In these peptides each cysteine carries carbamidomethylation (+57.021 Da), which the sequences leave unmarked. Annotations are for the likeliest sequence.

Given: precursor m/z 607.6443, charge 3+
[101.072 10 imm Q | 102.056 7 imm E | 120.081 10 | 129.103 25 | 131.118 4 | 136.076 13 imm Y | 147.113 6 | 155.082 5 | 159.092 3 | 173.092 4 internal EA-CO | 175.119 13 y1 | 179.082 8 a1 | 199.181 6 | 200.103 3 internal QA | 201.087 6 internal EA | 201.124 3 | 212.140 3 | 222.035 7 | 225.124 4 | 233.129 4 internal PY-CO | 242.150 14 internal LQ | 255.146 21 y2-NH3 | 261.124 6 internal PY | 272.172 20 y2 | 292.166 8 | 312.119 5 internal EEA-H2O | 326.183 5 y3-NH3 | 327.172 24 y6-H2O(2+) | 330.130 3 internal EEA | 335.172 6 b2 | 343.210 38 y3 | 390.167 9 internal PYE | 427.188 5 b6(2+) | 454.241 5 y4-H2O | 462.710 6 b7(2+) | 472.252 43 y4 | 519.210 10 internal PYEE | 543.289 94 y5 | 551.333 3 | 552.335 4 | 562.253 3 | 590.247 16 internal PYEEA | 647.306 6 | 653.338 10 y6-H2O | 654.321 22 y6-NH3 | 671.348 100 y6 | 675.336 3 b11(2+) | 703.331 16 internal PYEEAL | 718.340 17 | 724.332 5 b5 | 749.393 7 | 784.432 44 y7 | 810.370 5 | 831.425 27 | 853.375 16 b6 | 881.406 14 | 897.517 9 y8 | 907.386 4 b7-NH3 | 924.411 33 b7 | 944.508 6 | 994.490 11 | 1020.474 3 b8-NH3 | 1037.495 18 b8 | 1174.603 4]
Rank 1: [+43.0058]-YKPYEEALLQAEAPR [confident]
Chemical formula: C82H125N21O26
Monoisotopic mass: 1819.9105 Da
Share of listed intensity explained: 78%
Cleavages seen: 11 of 14
Species: Homo sapiens
Observed mass: 1819.911 Da
Order taken from the database: Y1-K2, P3-E5

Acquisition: Source species: Homo sapiens. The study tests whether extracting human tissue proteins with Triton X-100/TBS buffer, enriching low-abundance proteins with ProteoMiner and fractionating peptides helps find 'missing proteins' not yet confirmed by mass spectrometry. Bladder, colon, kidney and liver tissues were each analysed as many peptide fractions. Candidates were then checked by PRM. Sample details: material: bladder tissue; method: LC-MS/MS, Q Exactive HF. Protease used: trypsin. Fragmentation by HCD.